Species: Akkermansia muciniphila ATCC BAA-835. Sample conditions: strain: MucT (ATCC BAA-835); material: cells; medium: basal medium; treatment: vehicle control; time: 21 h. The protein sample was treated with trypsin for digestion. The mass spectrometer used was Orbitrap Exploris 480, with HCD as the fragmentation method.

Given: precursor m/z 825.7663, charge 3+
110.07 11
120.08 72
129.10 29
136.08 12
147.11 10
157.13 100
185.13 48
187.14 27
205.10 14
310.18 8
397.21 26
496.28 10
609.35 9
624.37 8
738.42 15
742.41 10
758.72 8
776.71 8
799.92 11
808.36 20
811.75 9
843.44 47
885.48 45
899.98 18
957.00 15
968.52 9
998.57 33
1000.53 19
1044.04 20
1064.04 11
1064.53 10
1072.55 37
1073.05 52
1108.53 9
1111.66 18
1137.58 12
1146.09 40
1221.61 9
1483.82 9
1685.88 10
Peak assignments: 147.11: y1 | 310.18: y2 | 397.21: y3 | 496.28: y4 | 624.37: y5 | 738.42: y6 | 885.48: y7 | 998.57: y8 | 1111.66: y9 | 1483.82: y13 | 742.41: y13^2 | 799.92: y14^2 | 1685.88: y15 | 843.44: y15^2 | 899.98: y16^2 | 957.00: y17^2 | 1000.53: y18^2 | 1044.04: y19^2 | 1072.55: y20^2 | 1146.09: y21^2 | 185.13: b2 | 129.10: y1-H2O | 1064.04: y20-NH3^2 | 1137.58: y21-NH3^2 | 157.13: a2 | 205.10: int(FG) | 120.08: Imm-F | 136.08: Imm-Y
Best match: AIFGSSNLSDSGDLLIFNKVSYK 0.99
Formula: C112H175N27O36; Calculated mass: 2474.2693 Da; Matched intensity: 79%; Source protein: AMP-dependent synthetase and ligase (Amuc_1720, B2UMI2); Protein's organism: Akkermansia muciniphila; Residues the ladder does not order: A1-I2, S11-L14